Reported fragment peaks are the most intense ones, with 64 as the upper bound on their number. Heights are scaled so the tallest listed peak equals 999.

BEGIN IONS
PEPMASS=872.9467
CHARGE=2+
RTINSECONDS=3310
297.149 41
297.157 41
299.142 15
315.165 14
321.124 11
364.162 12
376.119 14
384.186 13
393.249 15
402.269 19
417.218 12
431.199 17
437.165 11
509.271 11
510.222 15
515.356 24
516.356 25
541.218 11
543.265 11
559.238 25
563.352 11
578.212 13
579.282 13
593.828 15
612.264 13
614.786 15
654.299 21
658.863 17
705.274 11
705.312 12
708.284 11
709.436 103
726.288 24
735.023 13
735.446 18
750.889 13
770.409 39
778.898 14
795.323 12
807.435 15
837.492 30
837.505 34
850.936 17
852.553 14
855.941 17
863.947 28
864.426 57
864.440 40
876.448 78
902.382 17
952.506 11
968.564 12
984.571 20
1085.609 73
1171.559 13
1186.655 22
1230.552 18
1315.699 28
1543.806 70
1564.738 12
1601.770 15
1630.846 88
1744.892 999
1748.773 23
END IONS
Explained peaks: 402.27 -> y4; 515.36 -> y5 +L; 709.44 -> y7 +GH; 837.49 -> y8 +Q; 984.57 -> y9 +F; 1085.61 -> y10 +T; 1186.66 -> y11 +T; 593.83 -> y11^2+; 1315.70 -> y12 +E; 1543.81 -> y14 +LD; 1630.85 -> y15 +S; 315.17 -> b3 +NSL; 559.24 -> b5 +DE; 1230.55 -> b11; 297.16 -> b3-H2O; 541.22 -> b5-H2O; 863.95 -> precursor-H2O^2+; 864.44 -> precursor-NH3^2+; 1744.89 -> precursor
Peptide candidates:
#1 NSLDETTFQGHLLAAK: probable
Modified residues: none; Calculated monoisotopic mass: 1743.8792 Da; Precursor mass error: -0.2 ppm; Matched intensity: 67%; Bonds covered: 11 of 15; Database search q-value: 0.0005; Protein: Lnb N-terminal periplasmic domain-containing protein (Fjoh_0289, A5FN95); Protein positions: 219-234; Order not fixed by the main ion series: G10-H11, L13-K16

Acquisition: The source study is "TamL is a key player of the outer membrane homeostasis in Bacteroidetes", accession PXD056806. The sample was taken from Flavobacterium johnsoniae. Sample details: medium: CYE medium. Proteins were cut into peptides with trypsin. Spectrometer: timsTOF Pro.